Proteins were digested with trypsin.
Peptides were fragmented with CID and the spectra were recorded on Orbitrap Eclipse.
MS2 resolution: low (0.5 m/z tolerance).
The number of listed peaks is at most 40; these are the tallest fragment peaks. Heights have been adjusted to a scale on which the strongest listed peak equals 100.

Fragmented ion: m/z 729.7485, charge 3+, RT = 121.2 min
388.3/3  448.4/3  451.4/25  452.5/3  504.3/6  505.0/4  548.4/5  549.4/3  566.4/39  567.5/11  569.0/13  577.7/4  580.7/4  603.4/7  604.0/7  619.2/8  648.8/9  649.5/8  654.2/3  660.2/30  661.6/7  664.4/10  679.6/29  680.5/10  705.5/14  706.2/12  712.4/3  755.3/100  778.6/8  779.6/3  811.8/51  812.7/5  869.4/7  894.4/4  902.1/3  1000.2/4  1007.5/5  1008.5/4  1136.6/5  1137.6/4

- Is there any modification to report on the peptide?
  Yes. To be listed: a TMTpro tag on the N-terminus, carbamidomethylation on C8 and a TMTpro tag on K13.

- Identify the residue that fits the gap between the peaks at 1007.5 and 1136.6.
  Gap of 129.1 observed, consistent with residue mass 129.0 for glutamate (E).

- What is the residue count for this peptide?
  Number of residues: 13.

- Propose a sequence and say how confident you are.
  (+304.21)-LANQYLEC(+57.02)LVLDK(+304.21) [99%]

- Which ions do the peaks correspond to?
  y1 451.4
y1 iso1 452.5
b6 2+ 504.3
y2-H2O 548.4
y2 566.4
y2 iso1 567.5
b7 2+ 569.0
b3 603.4
b8 2+ 648.8
y3 679.6
y3 iso1 680.5
b9 2+ 705.5
b10 2+ 755.3
y4 778.6
y4 iso1 779.6
b11 2+ 811.8
b6 1007.5
b6 iso1 1008.5
b7 1136.6
b7 iso1 1137.6

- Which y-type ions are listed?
  y1, y2, y3 and y4.